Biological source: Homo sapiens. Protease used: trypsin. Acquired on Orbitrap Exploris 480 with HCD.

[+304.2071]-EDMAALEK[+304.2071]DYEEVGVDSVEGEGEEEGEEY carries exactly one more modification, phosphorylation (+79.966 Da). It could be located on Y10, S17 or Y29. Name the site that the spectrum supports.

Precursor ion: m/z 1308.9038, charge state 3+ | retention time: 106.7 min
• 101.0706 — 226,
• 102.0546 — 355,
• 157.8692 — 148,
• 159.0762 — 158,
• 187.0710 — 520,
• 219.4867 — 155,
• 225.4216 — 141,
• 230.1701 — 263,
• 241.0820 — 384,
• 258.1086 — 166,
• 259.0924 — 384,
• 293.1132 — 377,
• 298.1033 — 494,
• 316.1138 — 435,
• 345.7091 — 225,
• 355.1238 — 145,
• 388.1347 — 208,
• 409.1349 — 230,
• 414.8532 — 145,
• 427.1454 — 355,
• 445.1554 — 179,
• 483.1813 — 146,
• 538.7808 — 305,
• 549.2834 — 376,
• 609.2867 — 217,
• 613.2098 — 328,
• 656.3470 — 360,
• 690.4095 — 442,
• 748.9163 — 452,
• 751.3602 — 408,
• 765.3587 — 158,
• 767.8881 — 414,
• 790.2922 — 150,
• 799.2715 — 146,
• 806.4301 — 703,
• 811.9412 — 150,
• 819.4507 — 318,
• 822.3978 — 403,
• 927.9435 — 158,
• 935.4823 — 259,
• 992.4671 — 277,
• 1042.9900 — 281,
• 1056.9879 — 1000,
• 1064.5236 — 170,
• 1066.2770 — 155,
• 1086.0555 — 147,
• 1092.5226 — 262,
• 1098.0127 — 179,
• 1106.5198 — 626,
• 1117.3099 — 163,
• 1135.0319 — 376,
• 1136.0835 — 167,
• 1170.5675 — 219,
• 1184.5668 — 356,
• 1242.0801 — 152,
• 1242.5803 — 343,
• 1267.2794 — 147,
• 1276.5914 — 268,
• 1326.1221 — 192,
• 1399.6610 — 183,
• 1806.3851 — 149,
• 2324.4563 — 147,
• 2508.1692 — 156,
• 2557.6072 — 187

b12++ at 1056.9879, b13++ at 1106.5198 and b14++ at 1135.0319 can be matched with the modification on Y10, but not with it on S17. b12++ at 1056.9879, b13++ at 1106.5198 and b14++ at 1135.0319 can be explained by Y10 but not by Y29. The site is Y10, and the peptide is written [+304.2071]-EDMAALEK[+304.2071]DY[+79.9663]EEVGVDSVEGEGEEEGEEY.

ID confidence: confident, 99%
What each peak is:
102.0546  immonium E
293.1132  y2-H2O
298.1033  int EGE-H2O
316.1138  int EGE
388.1347  int EEE
445.1554  int EGEE
549.2834  b2
748.9163  b8++
751.3602  b4
806.4301  b9++
822.3978  b5
927.9435  b10++
935.4823  b6
992.4671  b11++
1056.9879  b12++
1064.5236  b7
1098.0127  b13-NH3++
1106.5198  b13++
1135.0319  b14++
1184.5668  b15++
1242.0801  b16++
1242.5803  b16++ isotope
1276.5914  b17-H2O++
1326.1221  b18-H2O++
1399.6610  b19++